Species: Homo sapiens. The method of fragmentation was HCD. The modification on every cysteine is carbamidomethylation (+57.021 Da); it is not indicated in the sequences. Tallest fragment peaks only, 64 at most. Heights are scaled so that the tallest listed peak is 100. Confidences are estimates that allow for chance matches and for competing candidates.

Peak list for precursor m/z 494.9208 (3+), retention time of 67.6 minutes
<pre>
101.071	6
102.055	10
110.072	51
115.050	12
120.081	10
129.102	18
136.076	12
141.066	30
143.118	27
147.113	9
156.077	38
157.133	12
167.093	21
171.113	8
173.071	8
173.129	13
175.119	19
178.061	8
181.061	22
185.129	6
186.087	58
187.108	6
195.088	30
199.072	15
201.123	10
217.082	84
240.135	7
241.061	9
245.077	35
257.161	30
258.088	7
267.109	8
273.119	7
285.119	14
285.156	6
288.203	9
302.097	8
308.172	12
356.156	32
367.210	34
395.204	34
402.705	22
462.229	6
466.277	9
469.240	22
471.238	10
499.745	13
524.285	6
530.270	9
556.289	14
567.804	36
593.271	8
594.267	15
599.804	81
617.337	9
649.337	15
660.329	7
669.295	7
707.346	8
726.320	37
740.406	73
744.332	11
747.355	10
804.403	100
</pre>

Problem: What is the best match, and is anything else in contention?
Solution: GGAVSLGHPIGM[Oxidation]SGAR (99%)

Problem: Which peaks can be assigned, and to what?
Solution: 175.119 is y1 +R, 594.267 is y6, 707.346 is y7 +I, 804.403 is y8 +P, 402.705 is y8 2+, 471.238 is y9 2+ +H, 499.745 is y10 2+ +G, 556.289 is y11 2+ +L, 599.804 is y12 2+ +S, 649.337 is y13 2+ +V, 115.050 is b2 +GG, 186.087 is b3 +A, 285.156 is b4 +V, 530.270 is y6-CH4SO, 740.406 is y8-CH4SO, 462.229 is y9-H2O 2+, 567.804 is y12-CH4SO 2+, 617.337 is y13-CH4SO 2+, 524.285 is b7-H2O, 257.161 is a4, 308.172 is internal-LGH, 395.204 is internal-SLGH, 110.072 is H immonium